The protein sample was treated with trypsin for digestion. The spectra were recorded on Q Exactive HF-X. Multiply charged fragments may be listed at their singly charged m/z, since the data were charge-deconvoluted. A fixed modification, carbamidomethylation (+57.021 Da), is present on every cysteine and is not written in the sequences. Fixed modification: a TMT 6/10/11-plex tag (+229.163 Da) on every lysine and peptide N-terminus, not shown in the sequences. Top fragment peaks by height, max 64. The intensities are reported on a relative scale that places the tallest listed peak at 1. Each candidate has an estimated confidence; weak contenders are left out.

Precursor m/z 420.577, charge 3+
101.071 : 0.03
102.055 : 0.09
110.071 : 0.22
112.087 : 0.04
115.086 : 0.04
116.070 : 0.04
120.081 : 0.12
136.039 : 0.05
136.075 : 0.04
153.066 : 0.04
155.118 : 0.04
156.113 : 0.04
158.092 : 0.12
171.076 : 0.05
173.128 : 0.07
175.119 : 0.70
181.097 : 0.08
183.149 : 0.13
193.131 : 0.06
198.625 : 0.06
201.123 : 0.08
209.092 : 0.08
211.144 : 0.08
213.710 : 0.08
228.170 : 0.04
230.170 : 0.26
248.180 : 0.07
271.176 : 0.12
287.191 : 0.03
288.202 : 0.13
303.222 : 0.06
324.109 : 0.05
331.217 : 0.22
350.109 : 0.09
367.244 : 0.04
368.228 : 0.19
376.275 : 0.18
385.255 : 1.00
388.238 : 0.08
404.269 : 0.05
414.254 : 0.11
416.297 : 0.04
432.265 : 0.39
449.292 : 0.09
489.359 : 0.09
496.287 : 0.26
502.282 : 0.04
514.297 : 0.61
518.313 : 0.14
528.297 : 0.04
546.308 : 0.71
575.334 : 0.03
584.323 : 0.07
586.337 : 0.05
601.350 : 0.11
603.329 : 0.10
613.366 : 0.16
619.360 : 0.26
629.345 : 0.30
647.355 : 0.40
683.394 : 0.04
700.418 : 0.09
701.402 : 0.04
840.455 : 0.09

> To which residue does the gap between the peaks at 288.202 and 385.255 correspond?
The match is proline (P): gap 97.053, residue mass 97.053.

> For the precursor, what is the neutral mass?
By the relation M = (m/z − 1.00728) × 3, M is 1258.709 Da.

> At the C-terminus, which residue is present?
It is arginine (R).

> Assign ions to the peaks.
y1 (175.119) | y2 (288.202) | y3 (385.255) | y3^2+ (193.131) | y4 (514.297) | y5 (613.366) | b1 (331.217) | b2 (432.265) | b3 (546.308) | b4 (647.355) | y1-NH3 (158.092) | y2-NH3 (271.176) | y3-H2O (367.244) | y3-NH3 (368.228) | y4-H2O (496.287) | b2-H2O (414.254) | b3-H2O (528.297) | b4-H2O (629.345) | a1 (303.222) | a2 (404.269) | a3 (518.313) | a4 (619.360) | int(TV-CO) (173.128) | int(PL-CO) (183.149) | int(TV) (201.123) | int(PL) (211.144) | E immonium (102.055) | R-NH3 immonium (112.087) | cleaved tag (230.170)

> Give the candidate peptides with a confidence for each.
TTNTVEPLR [confident, 99%]